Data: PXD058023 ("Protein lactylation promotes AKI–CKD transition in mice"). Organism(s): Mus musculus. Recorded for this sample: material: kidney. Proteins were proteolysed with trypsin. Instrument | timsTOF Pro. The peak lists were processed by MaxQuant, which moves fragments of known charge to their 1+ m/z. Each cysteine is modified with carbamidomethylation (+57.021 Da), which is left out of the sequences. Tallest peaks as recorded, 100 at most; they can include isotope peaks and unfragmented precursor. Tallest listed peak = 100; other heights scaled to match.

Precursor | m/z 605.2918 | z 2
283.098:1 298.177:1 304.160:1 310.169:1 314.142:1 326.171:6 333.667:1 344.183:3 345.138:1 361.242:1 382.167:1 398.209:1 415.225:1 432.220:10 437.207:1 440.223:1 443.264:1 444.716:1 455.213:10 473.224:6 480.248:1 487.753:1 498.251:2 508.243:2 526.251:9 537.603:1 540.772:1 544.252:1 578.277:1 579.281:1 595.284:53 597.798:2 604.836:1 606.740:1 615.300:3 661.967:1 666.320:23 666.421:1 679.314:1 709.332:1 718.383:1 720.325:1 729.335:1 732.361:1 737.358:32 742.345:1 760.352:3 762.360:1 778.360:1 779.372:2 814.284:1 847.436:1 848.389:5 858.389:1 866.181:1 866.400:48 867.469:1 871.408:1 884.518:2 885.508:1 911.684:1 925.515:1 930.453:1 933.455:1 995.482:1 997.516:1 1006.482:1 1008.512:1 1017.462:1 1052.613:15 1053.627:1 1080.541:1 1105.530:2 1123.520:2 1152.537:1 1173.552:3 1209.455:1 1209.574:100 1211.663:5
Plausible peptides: {"EK(hib)EAAYQER": "90%"}
Theoretical neutral mass: 1208.5673 Da | Error: +1.4 ppm | Matched intensity: 84% | Bond coverage: 7 of 8 | From protein: RNA-binding protein 25 (Rbm25, B2RY56) | Location: 447-455 | Taxon: Mus musculus | Neutral mass: 1208.569 Da | Order taken from the database: E8-R9
Annotated peaks: 304.160 is y2 | 326.171 is b2-18 | 333.667 is y5(2+) | 344.183 is b2 | 432.220 is y3 | 455.213 is b3-18 | 473.224 is b3 | 526.251 is b4-18 | 540.772 is y8(2+) | 595.284 is y4 | 615.300 is b5 | 666.320 is y5 | 720.325 is y6-17 | 737.358 is y6 | 760.352 is b6-18 | 778.360 is b6 | 848.389 is y7-18 | 866.400 is y7 | 1080.541 is y8 | 1209.574 is precursor